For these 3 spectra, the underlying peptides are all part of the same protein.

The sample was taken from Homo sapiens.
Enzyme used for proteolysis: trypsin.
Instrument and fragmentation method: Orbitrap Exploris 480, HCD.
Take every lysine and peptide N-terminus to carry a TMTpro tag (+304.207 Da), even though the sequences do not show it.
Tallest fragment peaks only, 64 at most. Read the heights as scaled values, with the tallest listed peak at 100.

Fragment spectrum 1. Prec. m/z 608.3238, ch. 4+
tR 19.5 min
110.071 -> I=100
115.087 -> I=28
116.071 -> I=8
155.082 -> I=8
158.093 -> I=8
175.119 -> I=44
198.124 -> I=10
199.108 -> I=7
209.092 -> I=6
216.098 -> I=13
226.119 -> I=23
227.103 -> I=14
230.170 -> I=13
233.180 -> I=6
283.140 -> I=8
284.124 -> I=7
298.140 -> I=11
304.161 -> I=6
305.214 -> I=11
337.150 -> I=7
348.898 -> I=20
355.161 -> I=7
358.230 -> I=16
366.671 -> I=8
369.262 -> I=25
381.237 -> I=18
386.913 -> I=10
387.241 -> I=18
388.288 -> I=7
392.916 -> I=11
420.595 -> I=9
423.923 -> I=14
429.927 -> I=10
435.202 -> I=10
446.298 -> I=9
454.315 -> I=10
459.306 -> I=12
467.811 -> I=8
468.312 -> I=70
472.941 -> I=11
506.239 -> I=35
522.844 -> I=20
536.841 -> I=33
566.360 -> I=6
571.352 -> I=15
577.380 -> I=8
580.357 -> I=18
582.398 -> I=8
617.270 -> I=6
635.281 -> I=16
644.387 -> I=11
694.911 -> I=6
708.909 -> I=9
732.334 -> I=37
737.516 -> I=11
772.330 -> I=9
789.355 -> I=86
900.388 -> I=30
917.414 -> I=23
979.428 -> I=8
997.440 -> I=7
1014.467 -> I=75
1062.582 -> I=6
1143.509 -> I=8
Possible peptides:
- KPTHSQEPQGPEAMER - confident
Labelled peaks:
110.07	imm(H)
155.08	internal-GP
158.09	y1-NH3
175.12	y1
198.12	internal-PQ-CO
199.11	internal-PT
209.09	internal-EP-H2O
216.10	internal-SQ
226.12	internal-PQ
227.10	internal-EP
283.14	internal-PQG
284.12	internal-GPE
298.14	internal-PEA
304.16	y2
305.21	intact tag
337.15	internal-QEP-H2O
355.16	internal-QEP
358.23	b4(3+)
366.67	y6(2+)
369.26	b1(2+)
387.24	b5(3+)
429.93	b6(3+)
435.20	y3
459.31	b3-H2O(2+)
468.31	b3(2+)
472.94	b7(3+)
506.24	y4
536.84	b4(2+)
571.35	b5-H2O(2+)
580.36	b5(2+)
617.27	y5-H2O
635.28	y5
644.39	b6(2+)
708.91	b7(2+)
732.33	y6
737.52	b1
772.33	y7-NH3
789.36	y7
900.39	y8-NH3
917.41	y8
997.44	y9-NH3
1014.47	y9
1143.51	y10

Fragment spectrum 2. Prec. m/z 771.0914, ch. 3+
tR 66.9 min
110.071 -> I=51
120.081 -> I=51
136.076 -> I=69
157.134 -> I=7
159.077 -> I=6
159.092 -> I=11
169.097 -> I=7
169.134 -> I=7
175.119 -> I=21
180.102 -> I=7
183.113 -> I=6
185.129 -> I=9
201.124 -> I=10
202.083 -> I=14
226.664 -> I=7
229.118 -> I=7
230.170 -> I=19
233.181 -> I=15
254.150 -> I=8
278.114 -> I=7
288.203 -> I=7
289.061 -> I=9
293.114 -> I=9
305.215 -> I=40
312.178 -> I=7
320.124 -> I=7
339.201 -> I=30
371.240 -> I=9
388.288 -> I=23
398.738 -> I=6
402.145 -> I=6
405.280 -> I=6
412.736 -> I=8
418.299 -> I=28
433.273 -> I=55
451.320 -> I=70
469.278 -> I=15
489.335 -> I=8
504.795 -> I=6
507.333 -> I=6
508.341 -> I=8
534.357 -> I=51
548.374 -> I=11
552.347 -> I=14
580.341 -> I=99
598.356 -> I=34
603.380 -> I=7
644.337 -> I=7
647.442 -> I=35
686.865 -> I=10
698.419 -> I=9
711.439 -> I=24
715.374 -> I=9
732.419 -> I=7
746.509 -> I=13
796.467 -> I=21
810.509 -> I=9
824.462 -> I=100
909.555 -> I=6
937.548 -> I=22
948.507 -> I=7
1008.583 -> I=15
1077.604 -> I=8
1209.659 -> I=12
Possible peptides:
- QFPFLASNYEVIM(ox)K - confident
Labelled peaks:
120.08	imm(F)
136.08	imm(Y)
157.13	internal-LA-CO
159.08	internal-AS
185.13	internal-LA
201.12	internal-EV-CO
202.08	internal-SN
229.12	internal-EV
278.11	internal-NY
293.11	internal-YE
305.22	intact tag
405.28	a1
433.27	b1
451.32	y1
534.36	y2-CH4SO
552.35	a2
580.34	b2
598.36	y2
647.44	y3-CH4SO
711.44	y3
746.51	y4-CH4SO
796.47	a4
810.51	y4
824.46	b4
909.56	a5
937.55	b5
1008.58	b6
1077.60	b7-H2O
1209.66	b8

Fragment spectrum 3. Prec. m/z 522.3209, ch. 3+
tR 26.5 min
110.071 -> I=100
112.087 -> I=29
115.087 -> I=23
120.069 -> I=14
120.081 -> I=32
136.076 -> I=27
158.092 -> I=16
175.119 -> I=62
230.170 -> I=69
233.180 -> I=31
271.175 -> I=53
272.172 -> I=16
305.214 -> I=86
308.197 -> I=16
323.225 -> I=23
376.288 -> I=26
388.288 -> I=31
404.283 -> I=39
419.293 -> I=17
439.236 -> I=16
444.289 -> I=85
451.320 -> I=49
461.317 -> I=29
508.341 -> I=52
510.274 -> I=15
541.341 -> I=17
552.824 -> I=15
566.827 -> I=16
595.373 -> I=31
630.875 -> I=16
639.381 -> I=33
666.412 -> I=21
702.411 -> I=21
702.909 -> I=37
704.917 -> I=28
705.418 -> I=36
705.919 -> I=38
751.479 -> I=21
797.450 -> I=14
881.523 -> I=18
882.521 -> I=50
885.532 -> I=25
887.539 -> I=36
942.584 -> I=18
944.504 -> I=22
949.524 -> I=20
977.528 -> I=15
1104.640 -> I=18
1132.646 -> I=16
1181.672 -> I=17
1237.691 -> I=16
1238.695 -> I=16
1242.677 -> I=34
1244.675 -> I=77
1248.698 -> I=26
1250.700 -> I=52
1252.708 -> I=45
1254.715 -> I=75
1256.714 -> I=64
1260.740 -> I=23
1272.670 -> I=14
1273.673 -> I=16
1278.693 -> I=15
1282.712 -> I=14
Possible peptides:
- RPPLMASGK - confident
Labelled peaks:
112.09	imm(R-NH3)
271.18	b2-NH3(2+)
305.21	intact tag
451.32	y1
461.32	b1
508.34	y2
541.34	b2-NH3
552.82	y8(2+)
595.37	y3
666.41	y4
751.48	b4-NH3
797.45	y5
882.52	b5-NH3
1104.64	y8

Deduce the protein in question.
DNA-directed RNA polymerase I subunit RPA1 (POLR1A, O95602).